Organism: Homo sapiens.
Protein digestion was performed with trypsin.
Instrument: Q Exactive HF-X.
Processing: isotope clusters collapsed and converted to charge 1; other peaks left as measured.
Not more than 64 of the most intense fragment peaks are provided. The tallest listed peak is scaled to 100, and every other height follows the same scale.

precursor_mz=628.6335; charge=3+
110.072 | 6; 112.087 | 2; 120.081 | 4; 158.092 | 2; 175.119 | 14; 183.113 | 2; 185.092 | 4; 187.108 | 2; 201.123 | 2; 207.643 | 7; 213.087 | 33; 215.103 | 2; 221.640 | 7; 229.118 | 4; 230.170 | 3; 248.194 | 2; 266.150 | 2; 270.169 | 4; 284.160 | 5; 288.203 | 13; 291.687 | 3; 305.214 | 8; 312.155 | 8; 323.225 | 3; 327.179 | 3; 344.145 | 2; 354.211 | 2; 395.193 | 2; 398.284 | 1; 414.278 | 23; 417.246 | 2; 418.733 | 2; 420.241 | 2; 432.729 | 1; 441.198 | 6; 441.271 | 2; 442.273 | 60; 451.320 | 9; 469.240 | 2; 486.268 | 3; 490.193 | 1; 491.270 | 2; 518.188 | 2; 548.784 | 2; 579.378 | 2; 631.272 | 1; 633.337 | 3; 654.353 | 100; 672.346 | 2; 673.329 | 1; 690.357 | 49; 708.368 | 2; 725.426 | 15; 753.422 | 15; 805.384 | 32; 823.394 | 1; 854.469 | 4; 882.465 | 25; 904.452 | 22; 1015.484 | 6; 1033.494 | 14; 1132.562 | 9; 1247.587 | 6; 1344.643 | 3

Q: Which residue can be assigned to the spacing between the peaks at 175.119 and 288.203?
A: Difference 113.084, in line with leucine or isoleucine (L/I) (residue mass 113.084).

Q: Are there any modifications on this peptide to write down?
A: Yep: a TMTpro tag on the N-terminus and phosphorylation on S10.

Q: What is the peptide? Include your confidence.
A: [+304.2071]-HPDVEVDGFS[+79.9663]ELR (high)

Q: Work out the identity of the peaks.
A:
imm(H)	110.072
imm(R-NH3)	112.087
imm(F)	120.081
y1-NH3+	158.092
y1+	175.119
internal-PD-CO	185.092
internal-DV-CO	187.108
internal-VE-CO	201.123
internal-PD	213.087
internal-DV	215.103
b1++	221.640
internal-VE	229.118
b2++	270.169
y2+	288.203
intact tag	305.214
internal-PDV	312.155
internal-DVE	344.145
a1+	414.278
y3+	417.246
b5-H2O++	432.729
internal-PDVE	441.198
b1+	442.273
y4-H3PO4+	486.268
b6++	491.270
b7++	548.784
y5-H3PO4+	633.337
b3+	654.353
y6-H3PO4+	690.357
a4+	725.426
b4+	753.422
y7-H3PO4+	805.384
a5+	854.469
b5+	882.465
y8-H3PO4+	904.452
y9-H3PO4+	1033.494
y10-H3PO4+	1132.562
y11-H3PO4+	1247.587
y12-H3PO4+	1344.643

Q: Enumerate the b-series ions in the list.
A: b1, b2, b3, b4, b5, b6 and b7.

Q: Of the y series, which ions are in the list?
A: y1, y2 and y3.